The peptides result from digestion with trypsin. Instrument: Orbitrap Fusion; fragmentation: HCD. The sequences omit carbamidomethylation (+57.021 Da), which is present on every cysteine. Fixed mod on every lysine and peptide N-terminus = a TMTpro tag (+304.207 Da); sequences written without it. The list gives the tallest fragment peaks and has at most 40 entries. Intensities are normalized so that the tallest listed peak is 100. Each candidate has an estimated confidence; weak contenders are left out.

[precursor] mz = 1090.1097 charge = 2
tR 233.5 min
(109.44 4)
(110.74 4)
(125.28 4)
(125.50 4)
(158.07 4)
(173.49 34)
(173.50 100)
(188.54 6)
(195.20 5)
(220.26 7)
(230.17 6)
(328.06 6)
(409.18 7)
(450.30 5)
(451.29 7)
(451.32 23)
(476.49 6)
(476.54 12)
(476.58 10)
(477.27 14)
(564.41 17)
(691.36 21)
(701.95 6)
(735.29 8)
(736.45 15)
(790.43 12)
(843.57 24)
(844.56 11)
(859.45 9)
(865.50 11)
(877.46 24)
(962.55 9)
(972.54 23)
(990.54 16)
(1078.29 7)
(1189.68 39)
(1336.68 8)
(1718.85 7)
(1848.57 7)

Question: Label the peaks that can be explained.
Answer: 451.32 -> y1 +K | 564.41 -> y2 +L | 736.45 -> y4 +GD | 865.50 -> y5 +E | 1189.68 -> y8 +PNI | 477.27 -> b2 +GD | 691.36 -> b4 +VD | 790.43 -> b5 +V | 877.46 -> b6 +S | 990.54 -> b7 +I | 859.45 -> b6-H2O | 972.54 -> b7-H2O | 962.55 -> a7

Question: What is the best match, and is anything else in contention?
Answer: GDVDVSIPNIEGDLK
Confidence: 99%
Runners-up: none in contention

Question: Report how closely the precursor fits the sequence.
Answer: The calculated m/z comes out at 1090.1087, for an error of +0.9 ppm.